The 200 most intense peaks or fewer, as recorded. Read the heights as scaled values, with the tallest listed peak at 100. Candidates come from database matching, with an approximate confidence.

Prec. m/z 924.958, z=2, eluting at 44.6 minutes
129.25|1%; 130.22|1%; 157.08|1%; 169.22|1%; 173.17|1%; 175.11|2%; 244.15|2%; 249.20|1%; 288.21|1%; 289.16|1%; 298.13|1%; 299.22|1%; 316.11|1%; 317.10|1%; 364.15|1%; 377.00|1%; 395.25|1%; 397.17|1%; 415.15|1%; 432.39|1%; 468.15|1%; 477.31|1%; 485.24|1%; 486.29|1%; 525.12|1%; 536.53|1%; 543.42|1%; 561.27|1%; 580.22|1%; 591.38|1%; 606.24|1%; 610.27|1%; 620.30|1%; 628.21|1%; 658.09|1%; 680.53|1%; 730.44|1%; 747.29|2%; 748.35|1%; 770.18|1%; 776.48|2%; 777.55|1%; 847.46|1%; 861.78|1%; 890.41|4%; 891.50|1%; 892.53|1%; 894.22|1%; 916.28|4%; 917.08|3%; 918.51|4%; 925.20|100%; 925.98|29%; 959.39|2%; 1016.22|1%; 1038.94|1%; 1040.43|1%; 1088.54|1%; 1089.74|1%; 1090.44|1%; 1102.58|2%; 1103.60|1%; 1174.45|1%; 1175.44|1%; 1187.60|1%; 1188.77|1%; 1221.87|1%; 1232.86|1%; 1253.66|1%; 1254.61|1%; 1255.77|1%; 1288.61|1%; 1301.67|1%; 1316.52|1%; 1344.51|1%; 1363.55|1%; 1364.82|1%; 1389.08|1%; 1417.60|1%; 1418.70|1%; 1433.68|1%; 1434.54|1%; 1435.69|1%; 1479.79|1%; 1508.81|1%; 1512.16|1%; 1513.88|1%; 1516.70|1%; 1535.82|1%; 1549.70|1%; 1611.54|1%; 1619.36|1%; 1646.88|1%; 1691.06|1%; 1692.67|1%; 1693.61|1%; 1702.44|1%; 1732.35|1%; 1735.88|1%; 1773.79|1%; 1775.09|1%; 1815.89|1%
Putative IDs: {"RGYQLEPDLSEEVSAR": 0.99}
PTMs: none; Molecular formula: C78H125N23O29; Intensity explained: 13%; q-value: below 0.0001; Organism: Homo sapiens; Observed mass: 1847.901 Da; Residues whose order the peaks leave open: G2-Y3, L5-E6, P7-D8, L9-S10, S14-A15
Peak labels:
157.08  y1-H2O
175.11  y1
316.11  y3-NH3
377.00  b3
415.15  y4-NH3
477.31  a4
561.27  y5
580.22  b10^2
747.29  b6
748.35  b6 13C
890.41  y8
891.50  y8 13C
916.28  precursor-H2O^2
959.39  b8
1102.58  y10
1103.60  y10 13C
1288.61  b11
1344.51  y12
1417.60  b12
1418.70  b12 13C
1516.70  b13
1692.67  y15
1693.61  y15 13C

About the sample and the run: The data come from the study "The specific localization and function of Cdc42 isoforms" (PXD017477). The material is from Homo sapiens. Sample details: strain: HEK; material: cell lysate; extract: GFP-Trap immunoprecipitation, on-bead trypsin/LysC digest; time: 2 days after transfection. Proteolytic enzyme: trypsin. Fragmentation by HCD; spectra measured on Orbitrap Fusion. Fragment masses are of low resolution, good to about 0.5 m/z.